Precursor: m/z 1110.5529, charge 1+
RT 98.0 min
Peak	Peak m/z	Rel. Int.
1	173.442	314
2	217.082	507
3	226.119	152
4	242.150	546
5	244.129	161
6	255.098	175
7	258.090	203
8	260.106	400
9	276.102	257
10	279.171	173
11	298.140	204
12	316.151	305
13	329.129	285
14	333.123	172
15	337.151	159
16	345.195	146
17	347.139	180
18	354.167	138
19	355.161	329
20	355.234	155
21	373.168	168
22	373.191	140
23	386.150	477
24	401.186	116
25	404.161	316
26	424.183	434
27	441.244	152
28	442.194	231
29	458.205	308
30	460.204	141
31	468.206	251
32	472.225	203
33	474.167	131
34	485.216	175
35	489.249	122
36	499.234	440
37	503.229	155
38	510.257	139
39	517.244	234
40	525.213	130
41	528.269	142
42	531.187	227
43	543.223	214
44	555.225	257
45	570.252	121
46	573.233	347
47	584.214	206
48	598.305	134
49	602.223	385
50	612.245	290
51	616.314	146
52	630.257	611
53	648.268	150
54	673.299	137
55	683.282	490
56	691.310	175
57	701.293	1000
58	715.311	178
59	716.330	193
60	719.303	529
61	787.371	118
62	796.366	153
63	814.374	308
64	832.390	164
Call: SEVGSMGALLF (confidence 99%)
Mods: none | Monoisotopic mass: 1109.5427 Da | Precursor error: +2.6 ppm | Matched intensity: 45% | Backbone bonds with an ion: 7 of 10 | Species: Homo sapiens | Precursor neutral mass: 1109.546 Da
Identified fragments:
mz,ion
217.082,b2
226.119,int VGS-H2O
242.150,int GAL
244.129,int VGS
258.090,int GSM-H2O
260.106,int MGA
276.102,int GSM
279.171,y2
316.151,b3
333.123,int GSMG
347.139,int SMGA
355.234,int GALL
373.168,b4
373.191,int MGAL
442.194,b5-H2O
460.204,b5
573.233,b6-H2O
630.257,b7-H2O
648.268,b7
691.310,a8
701.293,b8-H2O
719.303,b8
814.374,b9-H2O
832.390,b9

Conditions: organism=Homo sapiens. HLA class I immunopeptidome of a patient-derived epithelioid mesothelioma cell line, explored to find candidate tumor antigens (cancer testis antigens, endogenous retrovirus-derived and modified peptides) for vaccines. HLA-I peptides were immunoprecipitated from one cell line and fractionated into 10 pooled RP-HPLC fractions, each analysed by LC-MS/MS. Which protease was used? None; the peptides were measured undigested. Instrument: Orbitrap Fusion.